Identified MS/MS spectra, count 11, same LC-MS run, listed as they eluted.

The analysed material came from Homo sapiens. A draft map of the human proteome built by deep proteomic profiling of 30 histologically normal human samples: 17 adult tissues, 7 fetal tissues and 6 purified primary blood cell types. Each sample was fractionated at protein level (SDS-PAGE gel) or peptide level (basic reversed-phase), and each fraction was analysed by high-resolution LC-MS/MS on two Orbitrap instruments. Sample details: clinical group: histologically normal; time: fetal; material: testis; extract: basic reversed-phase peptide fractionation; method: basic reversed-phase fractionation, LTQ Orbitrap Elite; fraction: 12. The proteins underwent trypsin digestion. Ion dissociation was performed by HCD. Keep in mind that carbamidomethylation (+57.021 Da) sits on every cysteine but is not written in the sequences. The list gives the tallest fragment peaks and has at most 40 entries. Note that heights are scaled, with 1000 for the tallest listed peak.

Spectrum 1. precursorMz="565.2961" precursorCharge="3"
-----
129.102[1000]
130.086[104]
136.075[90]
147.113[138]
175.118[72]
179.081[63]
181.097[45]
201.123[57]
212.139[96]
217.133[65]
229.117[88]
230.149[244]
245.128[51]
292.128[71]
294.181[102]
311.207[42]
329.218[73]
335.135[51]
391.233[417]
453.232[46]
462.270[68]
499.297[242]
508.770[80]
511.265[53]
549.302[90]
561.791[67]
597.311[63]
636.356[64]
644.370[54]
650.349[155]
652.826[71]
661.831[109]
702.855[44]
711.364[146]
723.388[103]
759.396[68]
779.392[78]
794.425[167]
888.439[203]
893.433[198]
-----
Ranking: {"[Carbamyl]-TKVEATKNETSAPFK": "99%"}
Calculated monoisotopic mass: 1692.8683 Da; Species: Homo sapiens; Measured neutral mass: 1692.866 Da
Peak identities:
- y1-H2O, 129.102
- y3, 391.233
- y8, 893.433
- y6, 650.349
- y13(2+), 711.364
- y1, 147.113
- y12(2+), 661.831
- y1-NH3, 130.086
- y2, 294.181
- y5, 549.302
- y7, 779.392
- y12-H2O(2+), 652.826
- y4, 462.270
- y10(2+), 561.791
- y11(2+), 597.311
- y9(2+), 511.265
- y13-NH3(2+), 702.855

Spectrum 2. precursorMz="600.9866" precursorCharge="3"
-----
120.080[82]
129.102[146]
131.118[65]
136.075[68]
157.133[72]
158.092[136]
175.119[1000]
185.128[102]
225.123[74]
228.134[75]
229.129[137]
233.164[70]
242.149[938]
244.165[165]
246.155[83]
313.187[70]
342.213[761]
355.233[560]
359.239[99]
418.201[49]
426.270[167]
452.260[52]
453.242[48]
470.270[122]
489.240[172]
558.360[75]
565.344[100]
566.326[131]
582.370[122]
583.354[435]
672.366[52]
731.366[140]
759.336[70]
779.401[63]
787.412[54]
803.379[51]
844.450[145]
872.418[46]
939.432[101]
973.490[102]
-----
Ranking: {"[Carbamyl]-ALTEKNKELEIAQDR": "99%"}
Calculated monoisotopic mass: 1799.9377 Da; Species: Homo sapiens; Measured neutral mass: 1799.938 Da
Peak identities:
- y1, 175.119
- y4, 489.240
- y7, 844.450
- y6, 731.366
- y1-NH3, 158.092
- y8, 973.490
- b2, 228.134
- internal-IAQ, 313.187
- y13(2+), 787.412
- y11(2+), 672.366
- y3, 418.201

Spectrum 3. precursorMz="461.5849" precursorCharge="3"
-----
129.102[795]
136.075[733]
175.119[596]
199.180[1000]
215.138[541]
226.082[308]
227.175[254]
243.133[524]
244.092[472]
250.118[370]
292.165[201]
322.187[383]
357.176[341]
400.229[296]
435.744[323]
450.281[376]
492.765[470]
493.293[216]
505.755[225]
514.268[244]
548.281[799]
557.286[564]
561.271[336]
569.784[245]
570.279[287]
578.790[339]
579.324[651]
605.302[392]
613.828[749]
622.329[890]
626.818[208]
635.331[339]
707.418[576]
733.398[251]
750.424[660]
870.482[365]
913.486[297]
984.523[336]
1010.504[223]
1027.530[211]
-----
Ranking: {"[Carbamyl]-ILENYKEKFR": "99%"}
Calculated monoisotopic mass: 1381.7354 Da; Species: Homo sapiens; Measured neutral mass: 1381.733 Da
Peak identities:
- y8-H2O(2+), 548.281
- a1, 129.102
- y9(2+), 613.828
- imm. Y, 136.075
- y4, 579.324
- y1, 175.119
- y5, 707.418
- y8(2+), 557.286
- internal-LE-CO, 215.138
- internal-LE, 243.133
- internal-EN, 244.092
- y7(2+), 492.765
- y2, 322.187
- y3, 450.281
- y6, 870.482
- internal-LEN, 357.176
- y7, 984.523
- y6(2+), 435.744
- internal-EN-H2O, 226.082
- internal-YK, 292.165

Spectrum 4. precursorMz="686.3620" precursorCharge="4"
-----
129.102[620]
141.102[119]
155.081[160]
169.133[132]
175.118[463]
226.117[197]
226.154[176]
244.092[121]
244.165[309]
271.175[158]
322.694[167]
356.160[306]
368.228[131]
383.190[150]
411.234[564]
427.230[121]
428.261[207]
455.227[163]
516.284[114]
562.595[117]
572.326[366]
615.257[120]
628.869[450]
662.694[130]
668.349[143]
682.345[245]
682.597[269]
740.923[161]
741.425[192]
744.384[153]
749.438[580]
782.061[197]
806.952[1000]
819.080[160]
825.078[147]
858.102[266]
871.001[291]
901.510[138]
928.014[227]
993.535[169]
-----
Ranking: {"[Acetyl]-KVENEDMNKDQILLEKEAELRR": "90%"}
Calculated monoisotopic mass: 2741.4018 Da; Species: Homo sapiens; Measured neutral mass: 2741.419 Da
Peak identities:
- y13(2+), 806.952
- y12(2+), 749.438
- y1, 175.118
- y10(2+), 628.869
- y9(2+), 572.326
- y14(2+), 871.001
- y21(3+), 858.102
- y15(2+), 928.014
- y19(3+), 782.061
- y12-NH3(2+)+i, 741.425
- y16(2+), 993.535
- y5(2+), 322.694
- y12-NH3(2+), 740.923
- y20(3+), 825.078
- y7, 901.510
- y16(3+), 662.694
- internal-EN, 244.092

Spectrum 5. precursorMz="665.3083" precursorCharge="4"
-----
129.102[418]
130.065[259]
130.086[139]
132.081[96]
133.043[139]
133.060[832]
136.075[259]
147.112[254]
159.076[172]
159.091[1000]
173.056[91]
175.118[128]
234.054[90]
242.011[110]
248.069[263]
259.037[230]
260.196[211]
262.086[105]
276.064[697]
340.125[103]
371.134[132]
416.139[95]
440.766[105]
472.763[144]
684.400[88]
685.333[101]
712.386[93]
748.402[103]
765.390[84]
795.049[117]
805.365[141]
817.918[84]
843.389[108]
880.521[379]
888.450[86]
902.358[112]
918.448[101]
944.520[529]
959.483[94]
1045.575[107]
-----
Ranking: {"DCWSTCTLSHDIHTPVNM[Oxidation]QVLK": "90%"}
Calculated monoisotopic mass: 2657.2036 Da; Species: Homo sapiens; Measured neutral mass: 2657.204 Da
Peak identities:
- imm. W, 159.091
- b2, 276.064
- y8, 944.520
- y1-H2O, 129.102
- y8-CH4SO, 880.521
- a2, 248.069
- y1, 147.112
- y2, 260.196
- y8(2+), 472.763
- y1-NH3, 130.086
- imm. C(cam), 133.043
- y20(3+), 795.049
- y9, 1045.575
- y8-CH4SO(2+), 440.766
- internal-TC, 262.086
- internal-SHD, 340.125
- y6, 748.402
- internal-PVNM[Oxidation]QV, 685.333
- y6-CH4SO, 684.400
- y13-H2O(2+), 765.390
- y14(2+), 817.918

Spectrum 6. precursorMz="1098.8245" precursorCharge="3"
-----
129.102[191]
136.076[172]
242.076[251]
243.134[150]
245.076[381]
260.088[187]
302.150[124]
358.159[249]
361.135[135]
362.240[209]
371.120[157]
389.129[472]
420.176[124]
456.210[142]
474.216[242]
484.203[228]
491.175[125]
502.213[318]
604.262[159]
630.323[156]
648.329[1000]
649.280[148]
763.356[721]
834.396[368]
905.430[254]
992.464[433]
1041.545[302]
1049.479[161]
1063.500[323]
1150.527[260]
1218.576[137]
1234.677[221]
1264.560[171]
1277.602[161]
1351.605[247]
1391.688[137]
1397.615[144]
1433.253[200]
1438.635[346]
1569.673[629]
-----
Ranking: {"GSDELFSTCVTNGPFIMSSNSASAAN[Deamidated]GNDSKK": "98%"}
Calculated monoisotopic mass: 3293.4453 Da; Species: Homo sapiens; Measured neutral mass: 3293.452 Da
Peak identities:
- y6, 648.329
- y7, 763.356
- y16, 1569.673
- b4, 389.129
- y10, 992.464
- internal-DE, 245.076
- y8, 834.396
- y15, 1438.635
- y11, 1063.500
- b5, 502.213
- y12, 1150.527
- y9, 905.430
- b3-H2O, 242.076
- internal-DEL, 358.159
- y14, 1351.605
- a5, 474.216
- b5-H2O, 484.203
- y3, 362.240
- y1-H2O, 129.102
- b3, 260.088
- y13, 1264.560
- y21(2+), 1049.479
- b4-H2O, 371.120
- y6-H2O, 630.323
- internal-EL, 243.134
- b6, 649.280
- a4, 361.135
- internal-GPF, 302.150

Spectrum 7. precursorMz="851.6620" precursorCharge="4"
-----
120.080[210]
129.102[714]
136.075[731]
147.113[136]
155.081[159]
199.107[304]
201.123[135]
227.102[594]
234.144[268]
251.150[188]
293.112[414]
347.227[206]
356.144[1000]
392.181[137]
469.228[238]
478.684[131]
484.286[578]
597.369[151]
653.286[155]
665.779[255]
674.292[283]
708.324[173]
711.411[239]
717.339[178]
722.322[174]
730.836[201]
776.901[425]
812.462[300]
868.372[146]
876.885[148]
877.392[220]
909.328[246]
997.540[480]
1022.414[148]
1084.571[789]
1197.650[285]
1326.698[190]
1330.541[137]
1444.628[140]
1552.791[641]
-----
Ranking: {"[Carbamyl]-KMGEDMHTIGFGIYEVPEELSGQTNIHLSK": "99%"}
Calculated monoisotopic mass: 3402.6224 Da; Species: Homo sapiens; Measured neutral mass: 3402.619 Da
Peak identities:
- internal-PEE, 356.144
- y10, 1084.571
- imm. Y, 136.075
- y1-H2O, 129.102
- y14, 1552.791
- internal-PE, 227.102
- y4, 484.286
- y9, 997.540
- y14(2+), 776.901
- internal-YE, 293.112
- internal-PE-CO, 199.107
- y7, 812.462
- y11, 1197.650
- b12(2+), 674.292
- y2, 234.144
- b12-NH3(2+), 665.779
- y6, 711.411
- internal-PEEL, 469.228
- b15(2+)+i, 877.392
- imm. F, 120.080
- y3, 347.227
- b13(2+), 730.836
- y12, 1326.698
- internal-IH, 251.150
- b13-NH3(2+), 722.322
- y5, 597.369
- b15(2+), 876.885
- b15-NH3(2+), 868.372
- internal-YEV, 392.181
- b12-NH3, 1330.541
- y1, 147.113
- internal-LS, 201.123
- b8-NH3(2+), 478.684

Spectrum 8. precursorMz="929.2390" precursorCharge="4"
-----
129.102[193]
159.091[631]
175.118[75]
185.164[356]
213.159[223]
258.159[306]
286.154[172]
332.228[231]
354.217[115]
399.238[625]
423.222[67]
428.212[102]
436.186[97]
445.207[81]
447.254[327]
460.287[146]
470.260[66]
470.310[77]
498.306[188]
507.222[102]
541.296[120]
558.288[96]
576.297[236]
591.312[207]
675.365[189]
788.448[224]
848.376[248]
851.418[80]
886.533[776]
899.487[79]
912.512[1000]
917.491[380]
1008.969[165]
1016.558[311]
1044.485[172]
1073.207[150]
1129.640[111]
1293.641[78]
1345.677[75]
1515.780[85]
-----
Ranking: {"LVWVPSDKSGFEPASLKEEVGEEAIVELVEN[Deamidated]GKK": "90%"}
Calculated monoisotopic mass: 3712.9087 Da; Species: Homo sapiens; Measured neutral mass: 3712.927 Da
Peak identities:
- imm. W, 159.091
- b3, 399.238
- y8, 917.491
- a2, 185.164
- y4, 447.254
- y9, 1016.558
- internal-VW-CO, 258.159
- y5, 576.297
- y3, 332.228
- y7, 788.448
- b2, 213.159
- y1-H2O, 129.102
- y6, 675.365
- b4, 498.306
- internal-VW, 286.154
- y10, 1129.640
- internal-PSDK, 428.212
- y5-H2O, 558.288
- y14, 1515.780
- internal-FEPA, 445.207
- y8-H2O, 899.487
- a4, 470.310
- b12, 1345.677

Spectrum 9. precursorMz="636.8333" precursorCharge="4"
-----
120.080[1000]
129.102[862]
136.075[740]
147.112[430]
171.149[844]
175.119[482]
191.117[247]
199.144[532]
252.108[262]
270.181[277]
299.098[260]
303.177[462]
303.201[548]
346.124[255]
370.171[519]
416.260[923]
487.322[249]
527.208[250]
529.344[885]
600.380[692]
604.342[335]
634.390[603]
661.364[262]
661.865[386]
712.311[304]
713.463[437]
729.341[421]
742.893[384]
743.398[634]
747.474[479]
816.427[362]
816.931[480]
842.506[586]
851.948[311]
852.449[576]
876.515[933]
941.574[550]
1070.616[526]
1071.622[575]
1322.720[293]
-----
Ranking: {"VVANSEEIAFYGGHEVELALLQR": "99%"}
Calculated monoisotopic mass: 2543.3020 Da; Species: Homo sapiens; Measured neutral mass: 2543.304 Da
Peak identities:
- imm. F, 120.080
- y3, 416.260
- y4, 529.344
- a2, 171.149
- imm. Y, 136.075
- y5, 600.380
- y13(2+)+i, 743.398
- y7, 842.506
- y15(2+)+i, 852.449
- y9+i, 1071.622
- y8, 941.574
- b2, 199.144
- y9, 1070.616
- y1, 175.119
- y14(2+)+i, 816.931
- y2, 303.177
- y6, 713.463
- b7, 729.341
- y12(2+)+i, 661.865
- y13(2+), 742.893
- y14(2+), 816.427
- y10(2+), 604.342
- y15(2+), 851.948
- b7-NH3, 712.311
- b3, 270.181
- internal-GGH, 252.108
- y12(2+), 661.364
- internal-SEE, 346.124

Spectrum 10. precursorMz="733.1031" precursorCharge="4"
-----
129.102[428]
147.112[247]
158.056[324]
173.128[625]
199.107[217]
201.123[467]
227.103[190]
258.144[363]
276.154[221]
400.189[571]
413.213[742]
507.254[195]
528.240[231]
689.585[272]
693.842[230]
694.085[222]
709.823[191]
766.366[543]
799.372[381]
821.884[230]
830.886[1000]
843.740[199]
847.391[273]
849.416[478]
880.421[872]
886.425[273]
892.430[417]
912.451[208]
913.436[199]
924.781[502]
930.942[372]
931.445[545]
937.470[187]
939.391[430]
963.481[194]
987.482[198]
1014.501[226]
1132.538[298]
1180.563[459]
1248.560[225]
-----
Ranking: {"[Carbamyl]-NPEGRFPDLTVELNRWDTAFDHEK": "99%"}
Calculated monoisotopic mass: 2928.3791 Da; Species: Homo sapiens; Measured neutral mass: 2928.383 Da
Peak identities:
- y13(2+), 830.886
- y14(2+), 880.421
- y3, 413.213
- internal-TV-CO, 173.128
- y15(2+)+i, 931.445
- y12(2+), 766.366
- y23(3+), 924.781
- y21(3+), 849.416
- internal-TV, 201.123
- b8-NH3, 939.391
- y1-H2O, 129.102
- y22(3+), 892.430
- y15(2+), 930.942
- y2-H2O, 258.144
- b1, 158.056
- y7, 847.391
- y1, 147.112
- y4, 528.240
- y23(4+), 693.842
- y13-H2O(2+), 821.884
- y2, 276.154
- internal-PE-CO, 199.107
- y16(2+), 987.482
- y11(2+), 709.823
- internal-PE, 227.103

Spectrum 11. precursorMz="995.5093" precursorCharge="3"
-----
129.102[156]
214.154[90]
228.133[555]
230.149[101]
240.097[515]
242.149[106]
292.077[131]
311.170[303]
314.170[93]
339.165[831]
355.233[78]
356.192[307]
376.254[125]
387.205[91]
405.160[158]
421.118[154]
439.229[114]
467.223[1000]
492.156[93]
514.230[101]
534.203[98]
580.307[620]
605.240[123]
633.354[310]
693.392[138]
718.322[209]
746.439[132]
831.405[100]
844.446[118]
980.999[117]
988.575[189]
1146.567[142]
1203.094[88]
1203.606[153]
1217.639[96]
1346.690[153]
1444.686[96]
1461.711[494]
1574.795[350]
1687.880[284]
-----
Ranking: {"[Gln->pyro-Glu]-QQVQLLAEMCILIDENDNKIGAETKK": "99%"}
Calculated monoisotopic mass: 2983.4995 Da; Species: Homo sapiens; Measured neutral mass: 2983.506 Da
Peak identities:
- b4, 467.223
- b3, 339.165
- b5, 580.307
- internal-QV, 228.133
- b2, 240.097
- y13, 1461.711
- y14, 1574.795
- y6, 633.354
- internal-QVQ, 356.192
- a3, 311.170
- y15, 1687.880
- y9, 988.575
- internal-MCI, 405.160
- y1-H2O, 129.102
- internal-EMC, 421.118
- y21(2+)+i, 1203.606
- y12, 1346.690
- y20(2+), 1146.567
- b6, 693.392
- y7, 746.439
- internal-MC, 292.077
- y3, 376.254
- y15(2+), 844.446
- y17(2+), 980.999
- a4, 439.229
- internal-QL, 242.149
- internal-TK, 230.149
- internal-EMCI, 534.203
- y11, 1217.639
- y13-NH3, 1444.686
- internal-AEMC, 492.156
- internal-LAE, 314.170
- internal-CIL, 387.205
- internal-QL-CO, 214.154
- y21(2+), 1203.094
- internal-QLL, 355.233